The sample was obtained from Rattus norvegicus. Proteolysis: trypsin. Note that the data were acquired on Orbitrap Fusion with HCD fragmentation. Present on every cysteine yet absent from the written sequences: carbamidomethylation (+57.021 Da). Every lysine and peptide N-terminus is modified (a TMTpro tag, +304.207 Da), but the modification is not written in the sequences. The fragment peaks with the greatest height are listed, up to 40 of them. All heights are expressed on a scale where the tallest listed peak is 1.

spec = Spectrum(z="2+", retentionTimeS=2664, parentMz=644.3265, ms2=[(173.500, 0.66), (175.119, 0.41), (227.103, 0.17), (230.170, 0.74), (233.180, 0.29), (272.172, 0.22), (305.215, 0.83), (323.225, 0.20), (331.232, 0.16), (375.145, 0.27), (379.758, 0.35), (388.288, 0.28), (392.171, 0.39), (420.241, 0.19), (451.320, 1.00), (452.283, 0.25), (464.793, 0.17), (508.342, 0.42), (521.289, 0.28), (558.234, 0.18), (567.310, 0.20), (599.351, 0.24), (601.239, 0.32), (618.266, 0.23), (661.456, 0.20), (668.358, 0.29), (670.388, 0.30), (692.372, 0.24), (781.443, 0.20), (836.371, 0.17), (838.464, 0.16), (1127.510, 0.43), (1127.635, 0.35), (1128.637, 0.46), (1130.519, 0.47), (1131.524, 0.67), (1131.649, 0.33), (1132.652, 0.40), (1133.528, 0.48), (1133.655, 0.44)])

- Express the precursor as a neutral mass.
  Result 1286.638 Da; calc: (m/z − 1.00728) × 2.

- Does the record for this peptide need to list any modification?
  No reportable modification.

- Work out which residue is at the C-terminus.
  Arginine, i.e. R.

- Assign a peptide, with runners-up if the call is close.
  * FFAPECGR - confident, 98%

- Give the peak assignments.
  175.12,y1
305.22,whole tag
375.15,y3-NH3
392.17,y3
452.28,b1
599.35,b2
601.24,y5-NH3
618.27,y5
670.39,b3
836.37,y7

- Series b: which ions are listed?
  b1, b2 and b3.

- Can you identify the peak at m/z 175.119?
  The ion y1 gives the peak at m/z 175.119; it corresponds to the last residue (R), charge 1+.

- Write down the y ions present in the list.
  y1, y3, y5 and y7.

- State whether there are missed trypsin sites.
  None.